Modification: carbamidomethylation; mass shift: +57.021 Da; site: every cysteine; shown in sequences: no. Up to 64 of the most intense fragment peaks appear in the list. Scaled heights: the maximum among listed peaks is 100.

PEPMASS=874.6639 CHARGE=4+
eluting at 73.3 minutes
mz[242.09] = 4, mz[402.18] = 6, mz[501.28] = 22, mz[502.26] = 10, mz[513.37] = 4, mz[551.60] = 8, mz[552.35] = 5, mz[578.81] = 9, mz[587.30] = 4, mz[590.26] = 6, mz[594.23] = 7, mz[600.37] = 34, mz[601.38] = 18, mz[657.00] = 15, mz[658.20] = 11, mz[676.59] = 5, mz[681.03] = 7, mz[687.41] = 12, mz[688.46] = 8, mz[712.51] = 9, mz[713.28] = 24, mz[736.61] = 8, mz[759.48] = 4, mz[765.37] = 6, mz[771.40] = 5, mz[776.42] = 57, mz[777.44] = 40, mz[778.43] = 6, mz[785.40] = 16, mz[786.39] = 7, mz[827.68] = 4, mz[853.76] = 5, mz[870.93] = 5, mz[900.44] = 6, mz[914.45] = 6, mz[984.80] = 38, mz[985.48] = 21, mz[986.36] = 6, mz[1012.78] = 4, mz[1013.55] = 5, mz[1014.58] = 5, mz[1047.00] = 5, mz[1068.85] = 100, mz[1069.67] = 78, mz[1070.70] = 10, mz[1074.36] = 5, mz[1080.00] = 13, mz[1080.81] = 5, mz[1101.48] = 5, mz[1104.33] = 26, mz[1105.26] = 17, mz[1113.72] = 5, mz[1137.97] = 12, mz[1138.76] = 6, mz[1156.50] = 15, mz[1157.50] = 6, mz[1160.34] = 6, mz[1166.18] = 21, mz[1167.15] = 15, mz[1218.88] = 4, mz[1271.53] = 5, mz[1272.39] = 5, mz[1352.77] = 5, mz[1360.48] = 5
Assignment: STAPETAIECTQAPAPASEDEKVVVEPPEGEEK
Chance of being right: 90%
Mods: only the fixed ones | Chemical formula: C147H235N37O59S | Precursor error: +0.5 ppm | Bond coverage: 9 of 32 | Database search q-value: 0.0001
Annotation: 1068.85 [y20^2+], 984.80 [y18^2+], 1104.33 [y21^2+], 785.40 [y7], 657.00 [y18^3+], 786.39 [y7 isotope], 914.45 [y8], 1013.55 [y9], 1271.53 [b12-H2O], 771.40 [b8], 1360.48 [b13], 1272.39 [b12-H2O isotope], 587.30 [b6], 242.09 [b3-H2O], 1218.88 [y23^2+]

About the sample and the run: The sample originates from Homo sapiens. Recorded for this sample: strain: HEK293 Flp-In T-REx; material: centrosome-nucleus complexes; extract: streptavidin pull-down (BioID). For digestion, trypsin was used. Fragment spectra were generated by CID and measured on Orbitrap Fusion. Fragment tolerance: 0.5 m/z.